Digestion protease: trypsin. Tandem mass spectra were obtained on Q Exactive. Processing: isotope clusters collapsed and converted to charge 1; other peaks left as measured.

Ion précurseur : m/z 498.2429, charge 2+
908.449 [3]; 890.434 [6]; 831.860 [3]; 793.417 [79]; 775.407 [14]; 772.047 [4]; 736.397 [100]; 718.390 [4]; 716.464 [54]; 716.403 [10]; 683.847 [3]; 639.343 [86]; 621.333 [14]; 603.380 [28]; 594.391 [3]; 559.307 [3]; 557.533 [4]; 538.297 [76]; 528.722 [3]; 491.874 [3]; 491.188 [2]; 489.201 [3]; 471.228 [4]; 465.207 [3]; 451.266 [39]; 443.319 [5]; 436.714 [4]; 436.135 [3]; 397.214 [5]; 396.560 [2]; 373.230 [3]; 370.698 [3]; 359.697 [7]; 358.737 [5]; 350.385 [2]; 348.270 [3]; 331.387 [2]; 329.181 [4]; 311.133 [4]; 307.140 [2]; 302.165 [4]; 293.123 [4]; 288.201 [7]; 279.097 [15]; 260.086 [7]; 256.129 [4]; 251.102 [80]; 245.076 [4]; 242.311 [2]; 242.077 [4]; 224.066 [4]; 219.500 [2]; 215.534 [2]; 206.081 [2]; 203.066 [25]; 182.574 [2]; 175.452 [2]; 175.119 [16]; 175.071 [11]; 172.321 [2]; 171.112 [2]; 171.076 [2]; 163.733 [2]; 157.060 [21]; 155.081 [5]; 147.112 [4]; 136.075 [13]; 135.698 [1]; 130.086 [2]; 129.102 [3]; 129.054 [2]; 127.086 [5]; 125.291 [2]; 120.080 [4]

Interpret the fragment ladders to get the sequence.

Charge 2+ and m/z 498.2429 put the neutral mass of the precursor at 994.471 Da.

y series (read from the C-terminus; start 19.018, water plus a proton):
y1 175.119: +156.101 = R
y2 288.201: +113.082 = L/I
y3 451.266: +163.065 = Y
y4 538.297: +87.031 = S
y5 639.343: +101.046 = T
y6 736.397: +97.054 = P
y7 793.417: +57.020 = G
y8 908.449: +115.032 = D
Mass difference, last y ion to MH+: 87.03 = S

b series | from N-terminus | start H+ (1.007):
b2 203.066: +202.059 = possibly A + M, or C + V, or D + S
b3 260.086: +57.020 = G

We match the spectrum to SDGPTSYLR, calculated mass 994.472 Da. These steps cannot tell L from I.

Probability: 0.99
Matched peaks:
127.086 → internal GP-CO
136.075 → immonium Y
155.081 → internal GP
175.071 → a2
175.119 → y1
203.066 → b2
242.077 → b3-H2O
251.102 → internal SY
256.129 → internal GPT
260.086 → b3
288.201 → y2
359.697 → y6-H2O++
397.214 → y7++
451.266 → y3
538.297 → y4
621.333 → y5-H2O
639.343 → y5
718.390 → y6-H2O
736.397 → y6
775.407 → y7-H2O
793.417 → y7
890.434 → y8-H2O
908.449 → y8